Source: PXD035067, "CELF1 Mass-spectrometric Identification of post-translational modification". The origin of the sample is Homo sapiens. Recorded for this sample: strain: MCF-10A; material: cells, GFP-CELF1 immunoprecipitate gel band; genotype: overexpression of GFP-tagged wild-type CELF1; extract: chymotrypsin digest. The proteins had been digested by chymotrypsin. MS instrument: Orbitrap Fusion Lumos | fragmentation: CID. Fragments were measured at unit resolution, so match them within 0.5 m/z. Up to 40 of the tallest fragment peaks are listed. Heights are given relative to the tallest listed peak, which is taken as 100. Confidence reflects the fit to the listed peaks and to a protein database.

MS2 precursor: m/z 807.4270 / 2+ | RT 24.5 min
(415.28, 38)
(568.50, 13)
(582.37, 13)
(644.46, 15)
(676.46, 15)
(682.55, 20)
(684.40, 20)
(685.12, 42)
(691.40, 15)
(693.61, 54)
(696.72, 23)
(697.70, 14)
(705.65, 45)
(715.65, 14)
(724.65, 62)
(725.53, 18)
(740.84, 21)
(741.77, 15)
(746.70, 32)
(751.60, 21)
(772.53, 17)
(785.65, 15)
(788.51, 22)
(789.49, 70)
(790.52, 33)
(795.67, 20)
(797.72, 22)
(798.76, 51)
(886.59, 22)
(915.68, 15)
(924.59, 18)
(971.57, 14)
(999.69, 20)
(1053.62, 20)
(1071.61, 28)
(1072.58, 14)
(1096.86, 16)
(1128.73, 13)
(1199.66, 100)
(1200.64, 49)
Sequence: IDQEELNKTKPIW [0.99]
Modifications: none
Intensity explained: 45%
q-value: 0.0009
Marked peaks: {"415.28": "y3", "644.46": "y5", "772.53": "y6", "886.59": "y7", "999.69": "y8", "1128.73": "y9", "693.61": "y11 2+", "1071.61": "b9", "1199.66": "b10", "705.65": "b12 2+", "1053.62": "b9-H2O", "798.76": "precursor-H2O 2+", "1072.58": "b9 iso1", "1200.64": "b10 iso1"}